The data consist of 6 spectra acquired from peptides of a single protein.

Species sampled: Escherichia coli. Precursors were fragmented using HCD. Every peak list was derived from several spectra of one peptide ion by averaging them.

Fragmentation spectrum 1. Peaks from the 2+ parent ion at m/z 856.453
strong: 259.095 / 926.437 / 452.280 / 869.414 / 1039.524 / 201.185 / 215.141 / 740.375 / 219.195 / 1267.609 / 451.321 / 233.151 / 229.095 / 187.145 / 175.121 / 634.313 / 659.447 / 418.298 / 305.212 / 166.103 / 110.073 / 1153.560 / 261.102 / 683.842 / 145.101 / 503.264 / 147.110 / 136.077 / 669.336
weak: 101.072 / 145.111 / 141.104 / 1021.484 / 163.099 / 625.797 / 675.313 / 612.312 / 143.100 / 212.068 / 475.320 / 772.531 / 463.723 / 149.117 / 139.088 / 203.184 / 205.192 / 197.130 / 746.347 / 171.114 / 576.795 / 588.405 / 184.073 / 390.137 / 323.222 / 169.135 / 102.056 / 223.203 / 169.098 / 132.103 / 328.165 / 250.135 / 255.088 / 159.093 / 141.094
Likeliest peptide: (+304.21)-FC(+57.02)GAEGLNNVITL, probability 99%
Ion assignments: [(132.103, "y1 +L"), (233.151, "y2 +T"), (452.280, "b1 +(+304.21)-F"), (612.312, "b2 +C(+57.02)"), (669.336, "b3 +G"), (740.375, "b4 +A"), (869.414, "b5 +E"), (926.437, "b6 +G"), (1039.524, "b7 +L"), (1153.560, "b8 +N"), (1267.609, "b9 +N"), (215.141, "y2-H2O"), (328.165, "int(NNV)"), (102.056, "Imm-E"), (305.212, "cleaved tag")]

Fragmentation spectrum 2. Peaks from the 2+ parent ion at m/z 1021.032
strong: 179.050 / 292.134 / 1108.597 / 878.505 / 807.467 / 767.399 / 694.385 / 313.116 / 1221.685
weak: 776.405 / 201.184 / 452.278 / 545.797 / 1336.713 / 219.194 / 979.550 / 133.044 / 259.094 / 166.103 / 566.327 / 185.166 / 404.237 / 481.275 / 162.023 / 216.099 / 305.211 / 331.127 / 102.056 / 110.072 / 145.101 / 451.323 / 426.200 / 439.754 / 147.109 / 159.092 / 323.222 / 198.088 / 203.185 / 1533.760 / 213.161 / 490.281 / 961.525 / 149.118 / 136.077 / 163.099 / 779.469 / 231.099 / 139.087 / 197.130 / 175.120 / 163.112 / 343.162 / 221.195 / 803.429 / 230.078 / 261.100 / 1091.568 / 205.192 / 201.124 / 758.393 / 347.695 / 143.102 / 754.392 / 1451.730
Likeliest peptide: (+304.21)-FNQLATEIDNTVVLC(+57.02), probability 99%
Ion assignments: [(179.050, "y1 +C(+57.02)"), (292.134, "y2 +L"), (452.278, "b1 +(+304.21)-F"), (566.327, "b2 +N"), (694.385, "b3 +Q"), (807.467, "b4 +L"), (878.505, "b5 +A"), (979.550, "b6 +T"), (1108.597, "b7 +E"), (1221.685, "b8 +I"), (1336.713, "b9 +D"), (1091.568, "b7-NH3"), (779.469, "a4"), (185.166, "int(VL-CO)"), (198.088, "int(NT-H2O)"), (201.124, "int(TV)"), (213.161, "int(VL)"), (216.099, "int(NT)"), (230.078, "int(DN)"), (231.099, "int(TE)"), (313.116, "int(DNT-H2O)"), (331.127, "int(DNT)"), (343.162, "int(IDN)"), (102.056, "Imm-E"), (133.044, "Imm-C(cam)"), (305.211, "cleaved tag")]

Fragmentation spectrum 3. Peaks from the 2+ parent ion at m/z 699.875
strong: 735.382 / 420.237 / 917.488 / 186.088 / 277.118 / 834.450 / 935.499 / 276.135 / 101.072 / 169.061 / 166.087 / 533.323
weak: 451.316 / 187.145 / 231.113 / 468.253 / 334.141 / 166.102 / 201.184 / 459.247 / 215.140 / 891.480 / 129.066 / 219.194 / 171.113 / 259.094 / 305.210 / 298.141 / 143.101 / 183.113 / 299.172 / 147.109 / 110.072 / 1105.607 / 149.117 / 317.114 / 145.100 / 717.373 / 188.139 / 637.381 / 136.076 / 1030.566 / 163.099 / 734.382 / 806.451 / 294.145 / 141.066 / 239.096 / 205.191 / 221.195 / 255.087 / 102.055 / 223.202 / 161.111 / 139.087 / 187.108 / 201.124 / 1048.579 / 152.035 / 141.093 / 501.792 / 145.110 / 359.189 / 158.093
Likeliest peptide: (+304.21)-DLSDVTLGQF, probability 99%
Ion assignments: [(166.087, "y1 +F"), (294.145, "y2 +Q"), (420.237, "b1 +(+304.21)-D"), (533.323, "b2 +L"), (735.382, "b4 +SD"), (834.450, "b5 +V"), (935.499, "b6 +T"), (1048.579, "b7 +L"), (1105.607, "b8 +G"), (276.135, "y2-H2O"), (277.118, "y2-NH3"), (334.141, "y3-NH3"), (717.373, "b4-H2O"), (917.488, "b6-H2O"), (1030.566, "b7-H2O"), (806.451, "a5"), (158.093, "int(GQ-CO)"), (171.113, "int(LG)"), (183.113, "int(LS-H2O)"), (186.088, "int(GQ)"), (187.145, "int(TL-CO)"), (201.124, "int(LS)"), (215.140, "int(TL)"), (299.172, "int(LGQ)"), (101.072, "Imm-Q"), (305.210, "cleaved tag")]

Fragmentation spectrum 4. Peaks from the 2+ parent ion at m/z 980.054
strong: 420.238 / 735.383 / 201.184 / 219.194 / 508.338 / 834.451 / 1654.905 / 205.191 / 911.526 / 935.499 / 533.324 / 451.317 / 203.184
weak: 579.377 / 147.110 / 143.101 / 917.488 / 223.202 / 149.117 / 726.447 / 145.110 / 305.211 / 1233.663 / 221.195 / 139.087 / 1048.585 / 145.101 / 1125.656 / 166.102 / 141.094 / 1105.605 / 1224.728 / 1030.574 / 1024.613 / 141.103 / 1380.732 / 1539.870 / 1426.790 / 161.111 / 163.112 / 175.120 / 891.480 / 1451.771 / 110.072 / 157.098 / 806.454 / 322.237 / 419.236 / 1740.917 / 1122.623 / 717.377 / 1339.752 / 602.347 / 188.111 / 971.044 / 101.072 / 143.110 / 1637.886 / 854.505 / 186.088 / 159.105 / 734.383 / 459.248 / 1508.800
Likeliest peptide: (+304.21)-DLSDVTLGQFAGK(+304.21), probability 99%
Ion assignments: [(451.317, "y1 +K(+304.21)"), (508.338, "y2 +G"), (579.377, "y3 +A"), (726.447, "y4 +F"), (854.505, "y5 +Q"), (911.526, "y6 +G"), (1024.613, "y7 +L"), (1125.656, "y8 +T"), (1224.728, "y9 +V"), (1339.752, "y10 +D"), (1426.790, "y11 +S"), (1539.870, "y12 +L"), (420.238, "b1 +(+304.21)-D"), (533.324, "b2 +L"), (735.383, "b4 +SD"), (834.451, "b5 +V"), (935.499, "b6 +T"), (1048.585, "b7 +L"), (1105.605, "b8 +G"), (1233.663, "b9 +Q"), (1380.732, "b10 +F"), (1451.771, "b11 +A"), (1508.800, "b12 +G"), (602.347, "b3-H2O"), (717.377, "b4-H2O"), (917.488, "b6-H2O"), (1030.574, "b7-H2O"), (806.454, "a5"), (971.044, "prec-H2O++"), (186.088, "int(GQ)"), (101.072, "Imm-Q"), (305.211, "cleaved tag")]

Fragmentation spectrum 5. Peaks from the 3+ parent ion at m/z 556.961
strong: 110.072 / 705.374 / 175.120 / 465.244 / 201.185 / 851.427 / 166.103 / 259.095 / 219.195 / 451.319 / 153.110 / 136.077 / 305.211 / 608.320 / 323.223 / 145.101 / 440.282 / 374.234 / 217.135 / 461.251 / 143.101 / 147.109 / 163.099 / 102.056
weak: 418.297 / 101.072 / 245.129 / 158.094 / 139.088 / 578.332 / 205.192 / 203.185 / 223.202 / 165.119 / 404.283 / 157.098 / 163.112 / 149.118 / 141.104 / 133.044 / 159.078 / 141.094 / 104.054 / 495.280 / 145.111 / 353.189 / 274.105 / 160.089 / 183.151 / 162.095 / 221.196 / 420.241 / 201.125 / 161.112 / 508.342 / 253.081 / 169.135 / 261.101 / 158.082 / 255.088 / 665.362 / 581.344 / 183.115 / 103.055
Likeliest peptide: (+304.21)-C(+57.02)ISADLPFAQSR, probability 99%
Ion assignments: [(175.120, "y1 +R"), (461.251, "y4 +AQS"), (608.320, "y5 +F"), (705.374, "y6 +P"), (353.189, "y6++"), (465.244, "b1 +(+304.21)-C(+57.02)"), (578.332, "b2 +I"), (665.362, "b3 +S"), (851.427, "b5 +AD"), (158.094, "y1-NH3"), (245.129, "y2-NH3"), (274.105, "int(SAD)"), (101.072, "Imm-Q"), (133.044, "Imm-C(cam)"), (305.211, "cleaved tag")]

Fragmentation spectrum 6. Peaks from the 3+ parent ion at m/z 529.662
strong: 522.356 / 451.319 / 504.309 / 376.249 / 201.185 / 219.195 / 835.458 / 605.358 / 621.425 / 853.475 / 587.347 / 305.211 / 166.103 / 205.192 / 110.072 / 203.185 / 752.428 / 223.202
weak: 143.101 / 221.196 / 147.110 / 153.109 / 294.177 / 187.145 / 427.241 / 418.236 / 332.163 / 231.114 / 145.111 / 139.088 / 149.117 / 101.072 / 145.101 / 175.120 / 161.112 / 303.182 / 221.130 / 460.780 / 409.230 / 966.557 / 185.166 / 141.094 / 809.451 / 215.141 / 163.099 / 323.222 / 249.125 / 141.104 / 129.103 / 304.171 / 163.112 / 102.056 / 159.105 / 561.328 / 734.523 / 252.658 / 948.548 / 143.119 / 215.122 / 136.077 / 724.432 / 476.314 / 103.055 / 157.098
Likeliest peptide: (+304.21)-AQTFTLVAK(+304.21), probability 99%
Ion assignments: [(451.319, "y1 +K(+304.21)"), (522.356, "y2 +A"), (621.425, "y3 +V"), (376.249, "b1 +(+304.21)-A"), (504.309, "b2 +Q"), (605.358, "b3 +T"), (752.428, "b4 +F"), (853.475, "b5 +T"), (966.557, "b6 +L"), (587.347, "b3-H2O"), (835.458, "b5-H2O"), (948.548, "b6-H2O"), (476.314, "a2"), (724.432, "a4"), (187.145, "int(TL-CO)"), (215.141, "int(TL)"), (221.130, "int(TF-CO)"), (231.114, "int(TF-H2O)"), (249.125, "int(TF)"), (101.072, "Imm-Q"), (305.211, "cleaved tag")]

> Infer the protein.
Thiol peroxidase (tpx, P0A862).

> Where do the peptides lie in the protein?
AQTFTLVAK (25-33), DLSDVTLGQF (34-43), DLSDVTLGQFAGK (34-46), FNQLATEIDNTVVLC (68-82), CISADLPFAQSR (82-93), FCGAEGLNNVITL (94-106).

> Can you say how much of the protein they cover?
The covered part amounts to 61 of 168 residues (36%).